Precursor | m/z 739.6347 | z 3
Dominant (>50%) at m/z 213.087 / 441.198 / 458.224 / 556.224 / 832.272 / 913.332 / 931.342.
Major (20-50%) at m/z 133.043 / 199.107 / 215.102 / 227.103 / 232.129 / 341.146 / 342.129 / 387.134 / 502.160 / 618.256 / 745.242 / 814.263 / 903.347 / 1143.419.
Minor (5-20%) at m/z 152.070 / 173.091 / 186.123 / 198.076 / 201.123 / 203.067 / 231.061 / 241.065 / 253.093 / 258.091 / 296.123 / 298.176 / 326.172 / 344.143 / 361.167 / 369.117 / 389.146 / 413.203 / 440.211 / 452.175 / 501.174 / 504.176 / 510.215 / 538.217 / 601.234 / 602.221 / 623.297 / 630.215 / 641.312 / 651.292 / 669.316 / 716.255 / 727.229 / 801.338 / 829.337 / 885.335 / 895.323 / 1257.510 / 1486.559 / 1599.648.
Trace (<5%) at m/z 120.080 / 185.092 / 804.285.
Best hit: DDFDHDSVPDIDDIC[Carbamidomethyl]PENV
Certainty: 0.99
Mods: carbamidomethylation on C15; Molecular formula: C92H133N23O39S; Calculated monoisotopic mass: 2215.8852 Da; Backbone bonds with an ion: 11 of 18; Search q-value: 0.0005; Protein match: Thrombospondin-1 (THBS1, P07996); Position in protein: 932-950; Species: Homo sapiens; Neutral mass: 2215.882 Da; Residues whose order the peaks leave open: F3-H5, P9-D10, I11-D13, N18-V19
Peak annotations:
120.080 → Imm-F
133.043 → Imm-C(cam)
185.092 → int PD-CO
199.107 → int PE-CO
203.067 → a2+
213.087 → int PD
215.102 → y2-NH3+
227.103 → int PE
231.061 → b2+
232.129 → y2+
253.093 → int DH
258.091 → int C[Carbamidomethyl]P
326.172 → int PDI
341.146 → int PEN
344.143 → y3-NH3+
361.167 → y3+
387.134 → int C[Carbamidomethyl]PE
389.146 → int DIC[Carbamidomethyl]
440.211 → y4-H2O+
441.198 → y4-NH3+
458.224 → y4+
501.174 → int C[Carbamidomethyl]PEN
504.176 → int DDIC[Carbamidomethyl]
556.224 → int PDIDD
601.234 → y5-NH3+
602.221 → a5+
618.256 → y5+
630.215 → b5+
727.229 → b6-H2O+
745.242 → b6+
814.263 → b7-H2O+
829.337 → y7-NH3+
832.272 → b7+
903.347 → a8+
913.332 → b8-H2O+
931.342 → b8+
1143.419 → b10+
1486.559 → b13+
1599.648 → b14+

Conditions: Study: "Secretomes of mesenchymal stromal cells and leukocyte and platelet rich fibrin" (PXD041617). The sample under study is from Homo sapiens. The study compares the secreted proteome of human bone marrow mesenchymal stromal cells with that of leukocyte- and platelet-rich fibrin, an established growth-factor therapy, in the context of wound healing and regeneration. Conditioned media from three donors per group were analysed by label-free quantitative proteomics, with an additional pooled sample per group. Recorded for this sample: material: L-PRF conditioned medium; extract: conditioned medium, 3 kDa ultrafiltration. Proteolytic enzyme: trypsin. Acquisition: HCD on LTQ Orbitrap Elite.